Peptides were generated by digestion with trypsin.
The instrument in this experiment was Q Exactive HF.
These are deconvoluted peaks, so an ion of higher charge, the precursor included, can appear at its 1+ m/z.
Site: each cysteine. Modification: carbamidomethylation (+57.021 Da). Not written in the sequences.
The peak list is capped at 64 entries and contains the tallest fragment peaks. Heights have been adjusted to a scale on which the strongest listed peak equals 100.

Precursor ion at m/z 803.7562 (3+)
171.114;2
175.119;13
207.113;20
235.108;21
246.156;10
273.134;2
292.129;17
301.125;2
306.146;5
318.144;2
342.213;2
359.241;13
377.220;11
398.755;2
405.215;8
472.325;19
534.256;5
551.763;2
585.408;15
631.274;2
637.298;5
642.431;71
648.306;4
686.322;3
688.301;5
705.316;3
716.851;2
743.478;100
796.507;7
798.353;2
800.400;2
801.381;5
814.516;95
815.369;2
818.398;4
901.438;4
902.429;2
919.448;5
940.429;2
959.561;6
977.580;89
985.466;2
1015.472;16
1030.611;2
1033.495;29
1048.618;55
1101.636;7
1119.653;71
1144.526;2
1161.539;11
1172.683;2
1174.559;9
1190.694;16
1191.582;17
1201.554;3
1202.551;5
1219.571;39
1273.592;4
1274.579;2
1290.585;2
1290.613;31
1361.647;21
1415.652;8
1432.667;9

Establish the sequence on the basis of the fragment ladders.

The precursor, m/z 803.7562 with charge state 3+, has neutral mass 2408.247 Da.

The y ions, taken from the C-terminus, build up from water plus a proton (19.018):
y1 175.119: +156.101 = R
y2 246.156: +71.037 = A
y3 359.241: +113.085 = L/I
y4 472.325: +113.084 = L/I
y5 585.408: +113.083 = L/I
y6 642.431: +57.023 = G
y7 743.478: +101.047 = T
y8 814.516: +71.038 = A
y9 977.580: +163.064 = Y
y10 1048.618: +71.038 = A
y11 1119.653: +71.035 = A
y12 1190.694: +71.041 = A
MH+ - last y ion: 1218.56 = unidentified residues

b series (read from the N-terminus; start 1.007, a proton):
b2 235.108: +234.101 = possibly A + Y, or F + S, or H + P
b3 292.129: +57.021 = G
b4 405.215: +113.086 = L/I
b5 534.256: +129.041 = E
b7 705.316: +171.060 = possibly G + N
b8 818.398: +113.082 = L/I
b9 919.448: +101.050 = T
b10 1033.495: +114.047 = N
b11 1219.571: +186.076 = W
b12 1290.613: +71.042 = A
b13 1361.647: +71.034 = A

From these steps alone: [234.101 Da]GLE[171.060 Da]LTNWAAAYATGLLLAR. Leu and Ile weigh the same, so both are written L.

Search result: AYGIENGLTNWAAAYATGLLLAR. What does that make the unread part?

Gap 234.101 -> AY (234.100)
Gap 171.060 -> NG (171.064)
The whole peptide comes to 2408.249 Da, against 2408.247 measured.

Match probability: 0.99
Matched peaks: 175.119 y1 | 246.156 y2 | 359.241 y3 | 472.325 y4 | 585.408 y5 | 642.431 y6 | 743.478 y7 | 814.516 y8 | 977.580 y9 | 1048.618 y10 | 1119.653 y11 | 1190.694 y12 | 235.108 b2 | 292.129 b3 | 405.215 b4 | 534.256 b5 | 705.316 b7 | 818.398 b8 | 919.448 b9 | 1033.495 b10 | 1219.571 b11 | 1290.613 b12 | 1361.647 b13 | 342.213 y3-NH3 | 796.507 y8-H2O | 398.755 y8-H2O++ | 959.561 y9-H2O | 1030.611 y10-H2O | 1101.636 y11-H2O | 1172.683 y12-H2O | 631.274 b6-NH3 | 688.301 b7-NH3 | 800.400 b8-H2O | 801.381 b8-NH3 | 901.438 b9-H2O | 902.429 b9-NH3 | 1202.551 b11-NH3 | 1273.592 b12-NH3 | 1415.652 b14-NH3 | 207.113 a2 | 377.220 a4 | 1191.582 a11 | 171.114 internal-GI | 306.146 internal-AAY